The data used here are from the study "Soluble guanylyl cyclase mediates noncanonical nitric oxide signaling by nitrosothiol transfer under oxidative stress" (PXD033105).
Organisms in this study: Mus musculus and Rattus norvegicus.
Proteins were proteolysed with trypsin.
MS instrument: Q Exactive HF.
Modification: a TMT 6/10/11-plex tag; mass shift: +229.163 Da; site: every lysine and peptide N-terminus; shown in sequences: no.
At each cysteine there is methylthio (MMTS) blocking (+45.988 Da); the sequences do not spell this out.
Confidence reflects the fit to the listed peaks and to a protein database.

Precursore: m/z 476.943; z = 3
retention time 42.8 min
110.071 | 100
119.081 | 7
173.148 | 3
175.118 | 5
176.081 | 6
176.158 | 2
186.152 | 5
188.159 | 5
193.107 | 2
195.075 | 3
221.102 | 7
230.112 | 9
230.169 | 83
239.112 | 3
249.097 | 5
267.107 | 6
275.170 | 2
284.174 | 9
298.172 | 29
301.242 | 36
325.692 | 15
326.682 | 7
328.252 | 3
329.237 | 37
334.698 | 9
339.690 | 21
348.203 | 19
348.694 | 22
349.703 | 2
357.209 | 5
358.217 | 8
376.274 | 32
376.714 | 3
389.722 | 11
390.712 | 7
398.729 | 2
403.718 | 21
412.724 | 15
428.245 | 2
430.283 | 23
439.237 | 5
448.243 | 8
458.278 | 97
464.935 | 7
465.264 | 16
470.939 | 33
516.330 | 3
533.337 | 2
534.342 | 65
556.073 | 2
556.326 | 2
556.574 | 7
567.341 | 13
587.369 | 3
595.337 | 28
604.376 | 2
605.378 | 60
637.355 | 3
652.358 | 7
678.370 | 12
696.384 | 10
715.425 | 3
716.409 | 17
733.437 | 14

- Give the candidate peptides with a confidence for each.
  VEHTQAGTK
How sure: very high
Also possible: none found

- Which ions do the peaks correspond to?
  110.071 is imm H, 221.102 is internal-HT-H2O, 230.112 is internal-TQ, 230.169 is whole tag, 239.112 is internal-HT, 249.097 is internal-EH-H2O, 267.107 is internal-EH, 298.172 is b3^2, 301.242 is a1, 329.237 is b1, 339.690 is b4-H2O^2, 348.694 is b4^2, 358.217 is y5-H2O^2, 376.274 is y1, 403.718 is b5-H2O^2, 412.724 is b5^2, 430.283 is a2, 439.237 is b6-H2O^2, 448.243 is b6^2, 458.278 is b2, 470.939 is precursor-H2O^3, 516.330 is y3-H2O, 534.342 is y3, 567.341 is a3, 587.369 is y4-H2O, 595.337 is b3, 605.378 is y4, 678.370 is b4-H2O, 696.384 is b4, 715.425 is y5-H2O, 716.409 is y5-NH3, 733.437 is y5

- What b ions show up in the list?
  b1, b2, b3, b4, b5 and b6.

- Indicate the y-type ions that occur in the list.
  y1, y3, y4 and y5.

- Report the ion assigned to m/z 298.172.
  Peak m/z 298.172 -> b3^2: the first 3 residues (VEH), charge 2+.

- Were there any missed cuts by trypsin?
  The peptide contains none.